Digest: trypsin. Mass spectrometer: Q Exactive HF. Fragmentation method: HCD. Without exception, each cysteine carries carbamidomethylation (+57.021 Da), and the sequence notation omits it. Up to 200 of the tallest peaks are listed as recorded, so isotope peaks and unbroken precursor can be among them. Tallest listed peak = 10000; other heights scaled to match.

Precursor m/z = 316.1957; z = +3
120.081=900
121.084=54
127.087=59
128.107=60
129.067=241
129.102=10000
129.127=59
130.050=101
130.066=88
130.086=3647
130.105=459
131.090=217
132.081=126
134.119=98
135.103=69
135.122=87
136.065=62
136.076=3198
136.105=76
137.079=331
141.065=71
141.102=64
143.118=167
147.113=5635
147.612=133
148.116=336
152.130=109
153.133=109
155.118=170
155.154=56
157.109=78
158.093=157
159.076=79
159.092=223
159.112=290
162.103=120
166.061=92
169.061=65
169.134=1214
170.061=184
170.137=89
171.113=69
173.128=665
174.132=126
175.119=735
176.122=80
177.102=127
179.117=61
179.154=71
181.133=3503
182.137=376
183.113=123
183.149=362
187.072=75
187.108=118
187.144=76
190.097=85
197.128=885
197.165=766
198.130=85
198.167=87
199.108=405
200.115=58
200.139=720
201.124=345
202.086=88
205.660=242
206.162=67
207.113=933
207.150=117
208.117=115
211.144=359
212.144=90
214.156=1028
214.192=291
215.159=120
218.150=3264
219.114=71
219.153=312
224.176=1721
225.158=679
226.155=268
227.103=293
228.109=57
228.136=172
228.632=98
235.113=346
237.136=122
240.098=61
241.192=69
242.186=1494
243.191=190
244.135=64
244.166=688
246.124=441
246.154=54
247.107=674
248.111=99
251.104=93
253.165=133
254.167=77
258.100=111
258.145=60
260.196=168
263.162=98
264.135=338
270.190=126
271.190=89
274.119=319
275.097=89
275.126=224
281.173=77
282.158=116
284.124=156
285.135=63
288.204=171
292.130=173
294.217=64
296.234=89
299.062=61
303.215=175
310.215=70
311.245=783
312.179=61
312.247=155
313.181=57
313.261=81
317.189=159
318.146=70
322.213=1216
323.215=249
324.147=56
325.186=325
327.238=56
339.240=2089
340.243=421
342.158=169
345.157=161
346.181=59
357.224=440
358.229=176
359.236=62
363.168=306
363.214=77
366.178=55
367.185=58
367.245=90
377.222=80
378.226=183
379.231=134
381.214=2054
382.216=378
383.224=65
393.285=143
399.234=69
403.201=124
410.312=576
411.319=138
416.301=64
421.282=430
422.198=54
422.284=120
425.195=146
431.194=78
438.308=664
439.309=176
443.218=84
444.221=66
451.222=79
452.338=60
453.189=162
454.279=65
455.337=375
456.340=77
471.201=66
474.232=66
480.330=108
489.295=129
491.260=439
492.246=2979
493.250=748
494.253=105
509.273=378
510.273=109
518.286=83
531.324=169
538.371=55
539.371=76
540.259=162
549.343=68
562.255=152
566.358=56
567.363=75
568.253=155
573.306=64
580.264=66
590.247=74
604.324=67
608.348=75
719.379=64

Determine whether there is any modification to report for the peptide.
No reportable modification.

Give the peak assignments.
147.113 y1 +K, 218.150 y2 +A, 381.214 y3 +Y, 509.273 y4 +Q, 242.186 b2 +KI, 339.240 b3 +P, 438.308 b4 +V, 129.102 y1-H2O, 130.086 y1-NH3, 200.139 y2-H2O, 201.124 y2-NH3, 491.260 y4-H2O, 492.246 y4-NH3, 224.176 b2-H2O, 225.158 b2-NH3, 322.213 b3-NH3, 421.282 b4-NH3, 211.144 b4-NH3²⁺, 549.343 b5-NH3, 214.192 a2, 311.245 a3, 410.312 a4, 169.134 int PV-CO, 197.128 int PV, 228.136 int VQ, 264.135 int QY-CO, 292.130 int QY, 310.215 int IPV, 325.186 int PVQ, 363.168 int QYA, 136.076 imm(Y), 131.090 y1-NH3 iso1, 137.079 imm(Y) iso1, 148.116 y1 iso1, 170.137 int PV-CO iso1, 198.130 int PV iso1, 219.153 y2 iso1, 243.191 b2 iso1, 312.247 a3 iso1, 323.215 b3-NH3 iso1, 340.243 b3 iso1, 382.216 y3 iso1, 411.319 a4 iso1, 422.284 b4-NH3 iso1, 439.309 b4 iso1, 493.250 y4-NH3 iso1, 494.253 y4-NH3 iso2, 510.273 y4 iso1

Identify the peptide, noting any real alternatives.
KIPVQYAK
Confidence: 99%

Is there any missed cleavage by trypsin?
1 found, after K1.

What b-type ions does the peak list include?
b2, b3 and b4.

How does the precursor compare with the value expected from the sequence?
m/z (calc) = 316.1955; error = +0.5 ppm.